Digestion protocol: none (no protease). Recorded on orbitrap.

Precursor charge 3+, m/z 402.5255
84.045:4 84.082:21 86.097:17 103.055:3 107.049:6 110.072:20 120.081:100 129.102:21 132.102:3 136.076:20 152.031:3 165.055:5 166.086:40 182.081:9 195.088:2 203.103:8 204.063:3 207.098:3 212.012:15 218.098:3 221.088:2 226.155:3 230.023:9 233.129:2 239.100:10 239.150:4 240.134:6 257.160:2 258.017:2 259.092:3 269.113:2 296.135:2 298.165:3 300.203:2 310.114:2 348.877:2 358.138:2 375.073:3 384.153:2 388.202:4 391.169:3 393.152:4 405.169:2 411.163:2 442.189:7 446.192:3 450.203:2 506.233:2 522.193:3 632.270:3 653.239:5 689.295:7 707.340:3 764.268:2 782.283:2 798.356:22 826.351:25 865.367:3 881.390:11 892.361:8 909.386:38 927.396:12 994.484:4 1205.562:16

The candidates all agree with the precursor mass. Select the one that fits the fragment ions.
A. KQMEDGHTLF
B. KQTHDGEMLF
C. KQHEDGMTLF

Option A. Looking at matched b and y ions, we get 7 for A, 3 for B and 4 for C.

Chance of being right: 0.99
Ion assignments: 120.081 b2-H2O++ | 166.086 y1+ | 909.386 b8-H2O+ | 826.351 b7+ | 798.356 a7+ | 84.082 K-NH3 immonium | 110.072 H immonium | 86.097 L/I immonium | 1205.562 parent+ | 927.396 b8+ | 689.295 b6+ | 240.134 b2-NH3+ | 239.150 b2-H2O+ | 388.202 b3+ | 84.045 E-H2O immonium | 632.270 b5+ | 411.163 int(DGHT) | 296.135 int(GHT) | 195.088 int(GH) | 257.160 b2+ | 405.169 b7-NH3++ | 310.114 int(DGH)